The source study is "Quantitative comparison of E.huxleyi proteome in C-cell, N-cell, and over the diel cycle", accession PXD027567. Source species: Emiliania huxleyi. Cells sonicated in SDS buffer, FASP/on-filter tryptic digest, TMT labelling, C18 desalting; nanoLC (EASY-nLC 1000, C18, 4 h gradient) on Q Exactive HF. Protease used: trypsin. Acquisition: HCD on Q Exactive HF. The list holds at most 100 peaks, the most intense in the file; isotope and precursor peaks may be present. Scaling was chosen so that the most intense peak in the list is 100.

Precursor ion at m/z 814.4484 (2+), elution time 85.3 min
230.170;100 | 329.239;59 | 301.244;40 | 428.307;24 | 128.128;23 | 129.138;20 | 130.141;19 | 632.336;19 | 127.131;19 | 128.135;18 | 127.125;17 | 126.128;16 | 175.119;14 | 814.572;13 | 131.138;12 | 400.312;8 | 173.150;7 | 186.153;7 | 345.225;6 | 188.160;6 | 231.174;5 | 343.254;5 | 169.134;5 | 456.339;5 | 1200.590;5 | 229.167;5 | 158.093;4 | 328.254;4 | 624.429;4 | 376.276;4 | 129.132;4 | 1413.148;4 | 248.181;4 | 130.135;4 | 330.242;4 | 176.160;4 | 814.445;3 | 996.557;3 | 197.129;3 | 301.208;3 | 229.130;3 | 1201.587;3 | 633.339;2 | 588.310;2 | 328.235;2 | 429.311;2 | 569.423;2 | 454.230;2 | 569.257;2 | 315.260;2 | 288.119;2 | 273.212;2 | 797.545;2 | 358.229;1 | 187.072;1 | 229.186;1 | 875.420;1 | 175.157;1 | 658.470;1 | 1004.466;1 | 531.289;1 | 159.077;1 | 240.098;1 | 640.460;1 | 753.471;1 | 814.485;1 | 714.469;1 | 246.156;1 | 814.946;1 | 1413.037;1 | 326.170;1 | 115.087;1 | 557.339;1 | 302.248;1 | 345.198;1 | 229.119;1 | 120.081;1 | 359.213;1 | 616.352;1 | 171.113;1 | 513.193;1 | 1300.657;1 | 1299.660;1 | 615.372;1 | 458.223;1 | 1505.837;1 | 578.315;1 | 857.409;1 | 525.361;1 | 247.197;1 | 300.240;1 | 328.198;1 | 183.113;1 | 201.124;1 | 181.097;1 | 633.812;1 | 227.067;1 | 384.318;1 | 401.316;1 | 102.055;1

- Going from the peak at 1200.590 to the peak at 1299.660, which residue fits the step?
  The gap is 99.070, which matches valine (V), residue mass 99.068.

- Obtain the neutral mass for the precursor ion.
  Taking the proton mass 1.00728 off the m/z and then multiplying by 2 gives 1626.882 Da.

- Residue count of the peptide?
  It has 13 residues.

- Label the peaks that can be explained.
  230.170: tag ion; 329.239: b1; 301.244: a1; 428.307: b2; 128.128: reporter; 129.138: reporter; 130.141: reporter; 632.336: y6; 127.131: reporter; 128.135: reporter; 127.125: reporter; 126.128: reporter; 175.119: y1; 131.138: reporter; 400.312: a2; 345.225: y3; 231.174: tag ion isotope; 169.134: internal VP-CO; 1200.590: y11; 158.093: y1-NH3; 624.429: b4; 129.132: reporter; 130.135: reporter; 330.242: b1 isotope; 814.445: precursor^2; 996.557: b7; 197.129: internal VP; 229.130: y2-NH3; 1201.587: y11 isotope; 633.339: y6 isotope; 429.311: b2 isotope; 454.230: internal PVEQ; 569.257: internal PVEQD; 288.119: internal TGE; 187.072: internal GE; 875.420: y8; 1004.466: y9; 531.289: y5; 159.077: internal TG; 753.471: b5; 246.156: y2; 814.946: precursor^2 isotope; 326.170: internal PVE; 302.248: a1 isotope; 229.119: internal VE; 171.113: internal VA; 1300.657: y12 isotope; 1299.660: y12; 857.409: y8-H2O; 525.361: b3; 328.198: y3-NH3; 201.124: internal VE-CO; 401.316: a2 isotope; 102.055: immonium E

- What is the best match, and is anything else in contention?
  1) (+229.16)-VVPVEQDTGEVAR (confidence 99%)

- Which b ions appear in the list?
  b1, b2, b3, b4, b5 and b7.

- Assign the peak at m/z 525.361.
  Identity of m/z 525.361: b3 - the first 3 residues (VVP), charge 1+.